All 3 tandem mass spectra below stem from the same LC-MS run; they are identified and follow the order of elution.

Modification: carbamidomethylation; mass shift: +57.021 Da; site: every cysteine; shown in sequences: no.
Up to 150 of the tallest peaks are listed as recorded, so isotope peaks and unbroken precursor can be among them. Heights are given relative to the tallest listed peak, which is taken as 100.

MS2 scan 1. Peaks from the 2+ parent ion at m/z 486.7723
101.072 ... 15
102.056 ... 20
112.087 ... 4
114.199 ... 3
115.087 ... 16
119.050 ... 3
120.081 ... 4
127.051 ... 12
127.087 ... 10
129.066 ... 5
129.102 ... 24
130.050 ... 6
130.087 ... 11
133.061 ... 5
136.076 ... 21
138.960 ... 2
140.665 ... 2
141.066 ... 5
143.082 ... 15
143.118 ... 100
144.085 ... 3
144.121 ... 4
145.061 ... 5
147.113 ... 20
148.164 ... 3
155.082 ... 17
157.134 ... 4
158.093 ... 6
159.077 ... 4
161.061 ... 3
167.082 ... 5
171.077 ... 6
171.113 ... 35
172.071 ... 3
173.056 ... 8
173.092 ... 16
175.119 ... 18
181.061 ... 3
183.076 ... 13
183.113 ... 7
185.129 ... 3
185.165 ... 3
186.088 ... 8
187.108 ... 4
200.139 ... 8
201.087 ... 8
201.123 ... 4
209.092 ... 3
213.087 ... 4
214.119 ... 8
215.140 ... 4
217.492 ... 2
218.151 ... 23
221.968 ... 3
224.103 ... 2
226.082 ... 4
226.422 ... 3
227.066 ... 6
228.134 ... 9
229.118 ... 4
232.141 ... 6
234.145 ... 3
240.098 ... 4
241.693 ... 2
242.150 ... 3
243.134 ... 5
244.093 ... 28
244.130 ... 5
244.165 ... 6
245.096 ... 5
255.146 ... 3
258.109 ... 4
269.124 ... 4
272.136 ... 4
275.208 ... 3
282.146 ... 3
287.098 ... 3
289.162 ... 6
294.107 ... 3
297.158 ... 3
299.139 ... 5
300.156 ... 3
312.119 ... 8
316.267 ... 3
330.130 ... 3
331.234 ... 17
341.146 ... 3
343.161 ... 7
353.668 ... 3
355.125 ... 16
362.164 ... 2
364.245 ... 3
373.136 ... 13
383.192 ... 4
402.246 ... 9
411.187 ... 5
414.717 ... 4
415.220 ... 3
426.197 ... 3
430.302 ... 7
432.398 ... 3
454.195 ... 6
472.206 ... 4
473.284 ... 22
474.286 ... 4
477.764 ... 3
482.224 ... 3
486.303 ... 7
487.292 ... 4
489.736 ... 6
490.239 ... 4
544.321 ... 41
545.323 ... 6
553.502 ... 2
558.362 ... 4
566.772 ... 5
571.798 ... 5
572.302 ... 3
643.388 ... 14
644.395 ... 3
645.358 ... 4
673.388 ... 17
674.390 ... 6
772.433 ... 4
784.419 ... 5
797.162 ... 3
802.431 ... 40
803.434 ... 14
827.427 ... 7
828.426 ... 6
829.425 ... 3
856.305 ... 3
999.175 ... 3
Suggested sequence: GLEDQVIAK
Confidence: 0.99
PTMs: none | Elemental formula: C42H73N11O15 | Bond coverage: 7 of 8 | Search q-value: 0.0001 | Order not shown by the fragments: G1-L2
Ions assigned: 101.072 imm. Q; 102.056 imm. E; 129.102 y1-H2O+; 130.087 y1-NH3+; 143.118 a2+; 144.121 a2+ iso1; 147.113 y1+; 171.113 b2+; 200.139 y2-H2O+; 201.123 y2-NH3+; 218.151 y2+; 282.146 b3-H2O+; 300.156 b3+; 331.234 y3+; 343.161 int DQV; 355.125 int EDQ-H2O; 373.136 int EDQ; 430.302 y4+; 472.206 int EDQV; 477.764 precursor-H2O++; 558.362 y5+; 673.388 y6+; 674.390 y6+ iso1; 784.419 y7-H2O+; 802.431 y7+; 803.434 y7+ iso1

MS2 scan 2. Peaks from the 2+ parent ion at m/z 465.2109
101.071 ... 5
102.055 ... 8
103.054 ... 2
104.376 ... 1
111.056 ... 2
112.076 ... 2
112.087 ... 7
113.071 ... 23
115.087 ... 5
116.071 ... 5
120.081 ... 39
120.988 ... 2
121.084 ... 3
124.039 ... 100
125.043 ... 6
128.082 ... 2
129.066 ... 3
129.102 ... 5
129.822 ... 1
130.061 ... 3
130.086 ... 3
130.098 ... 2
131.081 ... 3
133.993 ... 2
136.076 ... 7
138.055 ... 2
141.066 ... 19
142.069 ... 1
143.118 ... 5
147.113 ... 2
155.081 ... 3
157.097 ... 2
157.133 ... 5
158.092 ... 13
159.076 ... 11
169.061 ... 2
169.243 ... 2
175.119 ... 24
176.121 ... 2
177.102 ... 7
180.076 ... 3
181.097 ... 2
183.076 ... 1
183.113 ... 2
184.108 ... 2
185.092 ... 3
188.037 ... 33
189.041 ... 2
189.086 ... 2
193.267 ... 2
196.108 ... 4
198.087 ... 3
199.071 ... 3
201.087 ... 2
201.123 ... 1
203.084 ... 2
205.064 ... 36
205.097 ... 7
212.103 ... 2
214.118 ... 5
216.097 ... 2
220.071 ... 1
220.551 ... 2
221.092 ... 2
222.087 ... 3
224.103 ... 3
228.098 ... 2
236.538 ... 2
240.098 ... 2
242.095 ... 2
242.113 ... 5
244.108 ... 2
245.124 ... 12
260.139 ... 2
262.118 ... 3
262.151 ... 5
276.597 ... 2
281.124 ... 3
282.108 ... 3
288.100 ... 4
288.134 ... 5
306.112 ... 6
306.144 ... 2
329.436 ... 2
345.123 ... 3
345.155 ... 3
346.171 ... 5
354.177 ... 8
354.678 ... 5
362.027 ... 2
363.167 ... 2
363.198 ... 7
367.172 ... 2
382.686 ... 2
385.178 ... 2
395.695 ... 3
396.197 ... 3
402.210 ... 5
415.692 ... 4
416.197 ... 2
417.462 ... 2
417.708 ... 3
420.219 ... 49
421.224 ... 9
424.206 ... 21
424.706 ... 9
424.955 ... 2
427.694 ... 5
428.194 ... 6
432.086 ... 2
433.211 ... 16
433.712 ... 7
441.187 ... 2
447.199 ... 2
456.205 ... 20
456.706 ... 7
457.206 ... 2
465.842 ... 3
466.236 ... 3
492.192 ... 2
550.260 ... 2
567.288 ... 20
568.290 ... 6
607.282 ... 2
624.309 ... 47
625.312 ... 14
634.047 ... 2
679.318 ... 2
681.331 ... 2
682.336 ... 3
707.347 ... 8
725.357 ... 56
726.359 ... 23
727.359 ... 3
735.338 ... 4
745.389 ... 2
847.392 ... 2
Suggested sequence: GM[Oxidation]TGFGTSR
Confidence: 0.99
PTMs: oxidation on M2 | Elemental formula: C37H60N12O14S | Bond coverage: 7 of 8 | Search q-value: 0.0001 | Protein: BMA-UNC-87, isoform b (Bma-unc-87, A0A5S6PJF5) | Residues: 209-217 | Order not shown by the fragments: G1-M2
Ions assigned: 112.087 imm. R-NH3; 120.081 imm. F; 121.084 imm. F iso1; 131.081 int TG-CO; 141.066 b2-CH4SO+; 142.069 b2-CH4SO+ iso1; 158.092 y1-NH3+; 159.076 int TG; 175.119 y1+; 176.121 y1+ iso1; 177.102 int GF-CO; 189.086 int TS; 205.064 b2+; 205.097 int GF; 242.113 b3-CH4SO+; 245.124 y2-NH3+; 262.118 int GFG; 262.151 y2+; 288.100 b3-H2O+; 288.134 int TGF-H2O; 306.112 b3+; 306.144 int TGF; 345.123 b4-H2O+; 346.171 y3-NH3+; 354.177 y7-H2O++; 354.678 y7-H2O++ iso1; 363.167 int TGFG; 363.198 y3+; 402.210 y4-H2O+; 420.219 y4+; 421.224 y4+ iso1; 427.694 y8-H2O++; 433.211 precursor-CH4SO++; 433.712 precursor-CH4SO++ iso1; 456.205 precursor-H2O++; 456.706 precursor-H2O++ iso1; 457.206 precursor-H2O++ iso2; 492.192 b5-H2O+; 550.260 y5-NH3+; 567.288 y5+; 568.290 y5+ iso1; 607.282 y6-NH3+; 624.309 y6+; 625.312 y6+ iso1; 707.347 y7-H2O+; 725.357 y7+; 726.359 y7+ iso1; 727.359 y7+ iso2

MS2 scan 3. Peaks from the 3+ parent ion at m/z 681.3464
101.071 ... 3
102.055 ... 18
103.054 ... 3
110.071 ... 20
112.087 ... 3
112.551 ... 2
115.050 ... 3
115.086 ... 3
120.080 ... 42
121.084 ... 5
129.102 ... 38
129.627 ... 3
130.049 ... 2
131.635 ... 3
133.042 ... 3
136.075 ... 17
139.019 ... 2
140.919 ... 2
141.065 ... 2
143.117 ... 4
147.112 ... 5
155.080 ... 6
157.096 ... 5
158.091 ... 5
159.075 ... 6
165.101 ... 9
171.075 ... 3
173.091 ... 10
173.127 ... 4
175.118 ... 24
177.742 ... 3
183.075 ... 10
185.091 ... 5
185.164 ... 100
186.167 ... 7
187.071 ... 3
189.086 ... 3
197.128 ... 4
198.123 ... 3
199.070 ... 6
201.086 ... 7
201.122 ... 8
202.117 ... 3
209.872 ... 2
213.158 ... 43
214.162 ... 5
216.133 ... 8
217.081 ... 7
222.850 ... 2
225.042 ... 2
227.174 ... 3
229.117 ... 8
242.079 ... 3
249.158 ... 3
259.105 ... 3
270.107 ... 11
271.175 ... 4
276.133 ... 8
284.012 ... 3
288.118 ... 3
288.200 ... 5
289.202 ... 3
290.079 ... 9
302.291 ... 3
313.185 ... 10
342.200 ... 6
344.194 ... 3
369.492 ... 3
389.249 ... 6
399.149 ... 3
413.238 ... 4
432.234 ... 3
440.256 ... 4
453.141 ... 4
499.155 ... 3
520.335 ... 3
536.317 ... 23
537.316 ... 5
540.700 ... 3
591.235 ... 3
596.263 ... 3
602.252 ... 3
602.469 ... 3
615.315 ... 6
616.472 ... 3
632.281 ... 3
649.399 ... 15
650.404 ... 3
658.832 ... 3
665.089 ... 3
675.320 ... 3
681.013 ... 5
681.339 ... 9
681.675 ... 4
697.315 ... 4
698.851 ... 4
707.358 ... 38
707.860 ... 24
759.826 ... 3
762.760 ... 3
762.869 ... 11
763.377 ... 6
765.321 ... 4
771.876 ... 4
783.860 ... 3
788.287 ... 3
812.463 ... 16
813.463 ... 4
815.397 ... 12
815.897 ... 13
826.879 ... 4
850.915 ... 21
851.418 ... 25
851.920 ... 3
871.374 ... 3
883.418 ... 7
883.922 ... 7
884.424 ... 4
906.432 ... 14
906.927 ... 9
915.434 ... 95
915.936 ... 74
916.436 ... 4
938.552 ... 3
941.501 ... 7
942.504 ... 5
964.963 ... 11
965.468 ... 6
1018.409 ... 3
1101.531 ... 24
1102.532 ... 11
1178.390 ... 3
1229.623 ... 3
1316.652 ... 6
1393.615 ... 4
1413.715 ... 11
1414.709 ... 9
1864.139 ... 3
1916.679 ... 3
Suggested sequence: LVEASEPSKCEYIFTLR
Confidence: 0.99
PTMs: only the fixed ones | Elemental formula: C91H144N22O29S | Bond coverage: 15 of 16 | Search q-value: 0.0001 | Protein: Glucosidase 2 subunit beta (Bm7665, A0A0H5SMP7) | Residues: 494-510 | Order not shown by the fragments: K9-C10
Ions assigned: 102.055 imm. E; 112.087 imm. R-NH3; 120.080 imm. F; 121.084 imm. F iso1; 133.042 imm. C(cam); 136.075 imm. Y; 141.065 int AS-H2O; 157.096 int PS-CO; 158.091 y1-NH3+; 159.075 int AS; 173.091 int EA-CO; 175.118 y1+; 183.075 int EA-H2O; 185.091 int PS; 185.164 a2+; 186.167 a2+ iso1; 189.086 int SE-CO; 198.123 int SK-H2O; 199.070 int SE-H2O; 201.086 int EA; 201.122 int VE-CO; 213.158 b2+; 214.162 b2+ iso1; 216.133 int SK; 217.081 int SE; 229.117 int VE; 270.107 int EAS-H2O; 271.175 y2-NH3+; 288.118 int EAS; 288.200 y2+; 290.079 int CE; 313.185 int PSK; 342.200 b3+; 389.249 y3+; 413.238 b4+; 453.141 int CEY; 536.317 y4+; 537.316 y4+ iso1; 602.252 int PSKCE; 615.315 y9++; 649.399 y5+; 650.404 y5+ iso1; 658.832 y10++; 681.339 precursor+++; 681.675 precursor+++ iso1; 697.315 b12++; 698.851 y11-NH3++; 707.358 y11++; 707.860 y11++ iso1; 762.869 y12-H2O++; 763.377 y12-H2O++ iso1; 765.321 int PSKCEY; 771.876 y12++; 812.463 y6+; 813.463 y6+ iso1; 815.397 y13++; 815.897 y13++ iso1; 850.915 y14++; 851.418 y14++ iso1; 851.920 y14++ iso2; 906.432 y15-H2O++; 906.927 y15-H2O++ iso1; 915.434 y15++; 915.936 y15++ iso1; 916.436 y15++ iso2; 964.963 y16++; 965.468 y16++ iso1; 1101.531 b10+; 1102.532 b10+ iso1; 1229.623 y9+; 1316.652 y10+; 1393.615 b12+; 1413.715 y11+; 1414.709 y11+ iso1

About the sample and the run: The analysed material came from Brugia malayi. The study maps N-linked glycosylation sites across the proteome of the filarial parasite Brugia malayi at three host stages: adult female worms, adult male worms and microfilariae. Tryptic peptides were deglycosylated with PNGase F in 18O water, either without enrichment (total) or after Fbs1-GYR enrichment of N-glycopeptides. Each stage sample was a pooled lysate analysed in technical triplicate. Sample conditions: material: whole worms; time: adult male; treatment: PNGase F deglycosylation in 18O water; extract: total tryptic peptides (no enrichment). The sample was digested using trypsin. Recorded on Q Exactive.